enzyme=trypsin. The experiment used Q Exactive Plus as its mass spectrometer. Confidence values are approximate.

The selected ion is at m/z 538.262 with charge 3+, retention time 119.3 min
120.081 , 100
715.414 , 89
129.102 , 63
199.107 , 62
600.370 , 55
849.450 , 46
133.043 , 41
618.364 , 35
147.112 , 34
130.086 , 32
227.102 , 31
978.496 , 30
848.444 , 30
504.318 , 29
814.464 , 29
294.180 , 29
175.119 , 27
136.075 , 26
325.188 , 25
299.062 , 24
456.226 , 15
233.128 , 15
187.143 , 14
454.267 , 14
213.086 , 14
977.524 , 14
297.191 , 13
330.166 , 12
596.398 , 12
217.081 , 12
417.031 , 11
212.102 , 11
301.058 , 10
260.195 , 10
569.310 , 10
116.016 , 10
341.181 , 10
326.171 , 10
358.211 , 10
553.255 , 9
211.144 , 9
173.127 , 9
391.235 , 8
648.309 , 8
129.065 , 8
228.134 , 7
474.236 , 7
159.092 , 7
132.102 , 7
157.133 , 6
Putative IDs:
- TDLFSSSC[Carbamidomethyl]PGGIMLK, probability 99%
Chemical formula: C69H113N17O23S2
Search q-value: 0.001
Measured neutral mass: 1611.764 Da
Order not shown by the fragments: T1-D2, F4-C8
Peak annotations: immonium F at 120.08; y(7) at 715.41; y(1)-H2O at 129.10; immonium C(cam) at 133.04; y(6) at 618.36; y(1) at 147.11; y(1)-NH3 at 130.09; y(4) at 504.32; PGGI internal at 325.19; PGGIM internal at 456.23; b(3) at 330.17; b(2) at 217.08; PGG internal at 212.10; y(2) at 260.20; PGGIML internal at 569.31; y(7)++ at 358.21; y(3) at 391.24; GGI internal at 228.13